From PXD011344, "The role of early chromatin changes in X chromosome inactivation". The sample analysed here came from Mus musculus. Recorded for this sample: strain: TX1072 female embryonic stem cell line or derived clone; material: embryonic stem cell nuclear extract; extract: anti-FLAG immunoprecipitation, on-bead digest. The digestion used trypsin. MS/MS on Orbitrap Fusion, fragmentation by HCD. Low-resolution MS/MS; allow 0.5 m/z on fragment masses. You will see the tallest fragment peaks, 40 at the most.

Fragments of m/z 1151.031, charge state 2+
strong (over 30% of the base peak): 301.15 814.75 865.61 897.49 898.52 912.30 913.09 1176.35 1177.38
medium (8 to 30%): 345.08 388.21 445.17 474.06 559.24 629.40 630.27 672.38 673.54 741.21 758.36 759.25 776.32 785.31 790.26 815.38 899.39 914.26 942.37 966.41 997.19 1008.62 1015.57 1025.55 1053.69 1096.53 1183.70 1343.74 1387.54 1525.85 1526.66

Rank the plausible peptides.
GSEAESNTPSSASAQPQLNGSPGK, very high

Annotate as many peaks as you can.
301.15 (y3); 388.21 (y4); 445.17 (y5); 559.24 (y6); 672.38 (y7); 897.49 (y9); 1025.55 (y10); 1096.53 (y11); 1183.70 (y12); 1525.85 (y16); 345.08 (b4); 474.06 (b5); 776.32 (b8); 1008.62 (y10-17); 758.36 (b8-18); 759.25 (b8-17); 942.37 (b10-18); 1387.54 (b15-17); 898.52 (y9 isotope)

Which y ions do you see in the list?
y3, y4, y5, y6, y7, y9, y10, y11, y12 and y16.

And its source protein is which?
Protein Shroom3 (Shroom3, Q9QXN0), residues 1597 to 1620.